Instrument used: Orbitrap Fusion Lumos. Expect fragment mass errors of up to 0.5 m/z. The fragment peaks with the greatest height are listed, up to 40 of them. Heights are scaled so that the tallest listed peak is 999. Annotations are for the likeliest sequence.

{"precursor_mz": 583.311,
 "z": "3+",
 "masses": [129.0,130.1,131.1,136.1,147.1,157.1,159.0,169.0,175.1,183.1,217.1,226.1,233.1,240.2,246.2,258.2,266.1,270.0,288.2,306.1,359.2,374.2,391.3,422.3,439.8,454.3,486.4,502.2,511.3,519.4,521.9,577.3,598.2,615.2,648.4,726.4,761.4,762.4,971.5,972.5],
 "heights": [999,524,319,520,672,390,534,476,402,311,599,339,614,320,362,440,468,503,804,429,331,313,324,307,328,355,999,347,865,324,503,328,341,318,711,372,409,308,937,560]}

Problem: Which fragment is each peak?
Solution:
ion	m/z
y1	147.1
y2	246.2
y3	374.2
y4	511.3
y5	648.4
y6	761.4
y8	971.5
y8^2	486.4
y9^2	521.9
b2	159.0
b3	306.1
b6	577.3
y1-H2O	129.0
y8 isotope	972.5

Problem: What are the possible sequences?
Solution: GTM(+15.99)IASEAPLLHHQVK
Match confidence: 0.99

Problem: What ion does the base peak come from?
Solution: Ion: y1-H2O. m/z: 129.0. Corresponds to the last residue (K), charge 1+ after loss of water.